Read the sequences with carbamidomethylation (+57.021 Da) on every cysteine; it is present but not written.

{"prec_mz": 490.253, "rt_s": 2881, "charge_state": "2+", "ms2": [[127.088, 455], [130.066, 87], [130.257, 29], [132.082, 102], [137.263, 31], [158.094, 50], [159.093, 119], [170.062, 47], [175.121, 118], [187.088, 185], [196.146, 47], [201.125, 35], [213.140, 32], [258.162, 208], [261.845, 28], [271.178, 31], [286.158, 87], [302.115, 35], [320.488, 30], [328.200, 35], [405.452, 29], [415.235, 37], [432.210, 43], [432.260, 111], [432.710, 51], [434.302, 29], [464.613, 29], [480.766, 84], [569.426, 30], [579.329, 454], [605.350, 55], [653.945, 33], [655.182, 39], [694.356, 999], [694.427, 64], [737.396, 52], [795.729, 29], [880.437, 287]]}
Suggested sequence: VWDFSGLR
Estimated probability: 0.99
Lower-ranked matches: -
Mods: none; Chemical formula: C46H66N12O12; Theoretical neutral mass: 978.4923 Da; Matched intensity: 62%; Backbone bonds with an ion: 5 of 7; Species: Trichoplusia ni; Order not shown by the fragments: S5-L7
Annotated peaks:
158.094 y1-NH3
159.093 immonium W
175.121 y1
258.162 a2
271.178 y2-NH3
286.158 b2
302.115 int. WD
328.200 y3-NH3
415.235 y4-NH3
432.210 y7-NH3++
432.260 y4
579.329 y5
694.356 y6
880.437 y7

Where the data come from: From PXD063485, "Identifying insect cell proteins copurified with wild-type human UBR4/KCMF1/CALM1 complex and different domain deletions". organism=Trichoplusia ni. Sample conditions: strain: High Five cells; material: purified recombinant human UBR4/KCMF1/CALM1 complex with copurified insect proteins; extract: HisTrap affinity and size-exclusion purification. The proteins had been digested by trypsin. MS instrument: Orbitrap Exploris 480 | fragmentation: HCD.